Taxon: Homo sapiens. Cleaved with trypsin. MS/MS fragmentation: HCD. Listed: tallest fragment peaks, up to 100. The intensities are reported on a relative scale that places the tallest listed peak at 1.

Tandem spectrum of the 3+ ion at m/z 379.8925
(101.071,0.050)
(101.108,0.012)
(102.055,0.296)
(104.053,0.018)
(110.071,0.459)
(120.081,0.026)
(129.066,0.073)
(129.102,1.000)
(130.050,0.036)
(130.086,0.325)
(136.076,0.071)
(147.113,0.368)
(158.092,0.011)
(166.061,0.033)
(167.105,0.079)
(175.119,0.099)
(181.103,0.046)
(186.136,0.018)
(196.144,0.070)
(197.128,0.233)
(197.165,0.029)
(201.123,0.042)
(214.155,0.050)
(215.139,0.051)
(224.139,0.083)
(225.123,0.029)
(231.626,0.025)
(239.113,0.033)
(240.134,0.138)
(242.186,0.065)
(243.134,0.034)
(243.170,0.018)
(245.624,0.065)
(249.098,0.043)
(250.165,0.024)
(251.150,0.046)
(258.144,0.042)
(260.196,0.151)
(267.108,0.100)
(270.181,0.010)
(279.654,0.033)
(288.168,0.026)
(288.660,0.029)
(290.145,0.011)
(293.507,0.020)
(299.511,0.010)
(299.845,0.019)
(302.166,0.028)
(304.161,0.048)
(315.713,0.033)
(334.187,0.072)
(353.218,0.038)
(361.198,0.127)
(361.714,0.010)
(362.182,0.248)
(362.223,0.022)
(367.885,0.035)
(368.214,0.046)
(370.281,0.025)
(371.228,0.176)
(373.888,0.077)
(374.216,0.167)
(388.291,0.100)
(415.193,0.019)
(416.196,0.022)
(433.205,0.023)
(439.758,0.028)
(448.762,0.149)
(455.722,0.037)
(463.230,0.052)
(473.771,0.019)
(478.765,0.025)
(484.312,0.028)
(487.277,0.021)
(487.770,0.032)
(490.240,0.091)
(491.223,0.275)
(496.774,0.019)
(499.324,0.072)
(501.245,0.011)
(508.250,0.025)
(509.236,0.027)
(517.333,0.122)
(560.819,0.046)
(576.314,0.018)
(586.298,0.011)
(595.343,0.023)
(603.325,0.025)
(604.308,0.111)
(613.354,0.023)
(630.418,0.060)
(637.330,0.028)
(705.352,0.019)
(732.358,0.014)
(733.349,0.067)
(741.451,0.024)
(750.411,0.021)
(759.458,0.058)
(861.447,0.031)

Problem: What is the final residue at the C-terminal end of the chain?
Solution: Lysine [K].

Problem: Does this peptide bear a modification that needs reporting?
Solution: Nope.

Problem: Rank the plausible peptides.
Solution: {"QIHELEKIK": "99%"}

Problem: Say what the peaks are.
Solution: 147.113: y1 | 260.196: y2 | 388.291: y3 | 517.333: y4 | 630.418: y5 | 315.713: y5^2+ | 759.458: y6 | 448.762: y7^2+ | 299.511: y7^3+ | 508.250: b4 | 129.102: y1-H2O | 130.086: y1-NH3 | 242.186: y2-H2O | 243.170: y2-NH3 | 370.281: y3-H2O | 186.136: y3-NH3^2+ | 499.324: y4-H2O | 250.165: y4-H2O^2+ | 741.451: y6-H2O | 371.228: y6-H2O^2+ | 439.758: y7-H2O^2+ | 224.139: b2-H2O | 225.123: b2-NH3 | 361.198: b3-H2O | 362.182: b3-NH3 | 181.103: b3-H2O^2+ | 490.240: b4-H2O | 491.223: b4-NH3 | 245.624: b4-H2O^2+ | 603.325: b5-H2O | 604.308: b5-NH3 | 302.166: b5-H2O^2+ | 733.349: b6-NH3 | 861.447: b7-NH3 | 487.277: b8-H2O^2+ | 487.770: b8-NH3^2+ | 101.071: a1 | 214.155: a2 | 373.888: precursor-H2O^3+ | 374.216: precursor-NH3^3+ | 215.139: EL-CO internal | 239.113: HE-CO internal | 240.134: EK-H2O internal | 243.134: EL internal | 249.098: HE-H2O internal | 251.150: IH internal | 258.144: EK internal | 267.108: HE internal | 484.312: LEKI internal | 509.236: HELE internal | 101.108: Imm-K | 102.055: Imm-E | 110.071: Imm-H